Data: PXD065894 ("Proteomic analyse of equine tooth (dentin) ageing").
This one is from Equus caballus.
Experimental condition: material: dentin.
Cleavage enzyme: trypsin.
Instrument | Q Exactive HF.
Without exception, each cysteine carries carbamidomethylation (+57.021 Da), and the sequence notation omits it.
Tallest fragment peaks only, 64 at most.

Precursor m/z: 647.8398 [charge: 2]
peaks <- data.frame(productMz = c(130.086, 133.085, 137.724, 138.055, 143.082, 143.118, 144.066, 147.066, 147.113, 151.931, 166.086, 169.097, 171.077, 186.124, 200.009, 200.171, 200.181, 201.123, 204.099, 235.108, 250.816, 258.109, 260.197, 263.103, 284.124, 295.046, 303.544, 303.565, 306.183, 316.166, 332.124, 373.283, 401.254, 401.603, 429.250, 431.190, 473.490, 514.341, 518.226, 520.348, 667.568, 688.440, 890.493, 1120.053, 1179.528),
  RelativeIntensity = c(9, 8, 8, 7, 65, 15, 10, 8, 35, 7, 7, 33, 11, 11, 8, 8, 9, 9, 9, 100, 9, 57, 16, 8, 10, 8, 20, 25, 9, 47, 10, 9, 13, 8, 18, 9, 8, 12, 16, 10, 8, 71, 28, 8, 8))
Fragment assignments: [(688.440, "y(6)"), (143.082, "b(2)"), (258.109, "b(3)"), (316.166, "internal-PAF"), (147.113, "y(1)"), (890.493, "y(8)"), (429.250, "internal-PAFI"), (260.197, "y(2)"), (520.348, "y(4)"), (284.124, "internal-DPA"), (373.283, "y(3)"), (130.086, "y(1)-NH3"), (431.190, "internal-DPAF")]
Assignment: AADFSDPAFILK
Assignment confidence: 99%
PTMs: none | Theoretical neutral mass: 1293.6605 Da | Error: +3.5 ppm | Share of listed intensity explained: 47% | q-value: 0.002 | Protein match: Serpin family D member 1 (SERPIND1, F7BM31) | Residues: 247-258 | Species: Equus caballus | Observed mass: 1293.665 Da | Order taken from the database: S5-D6, P7-A8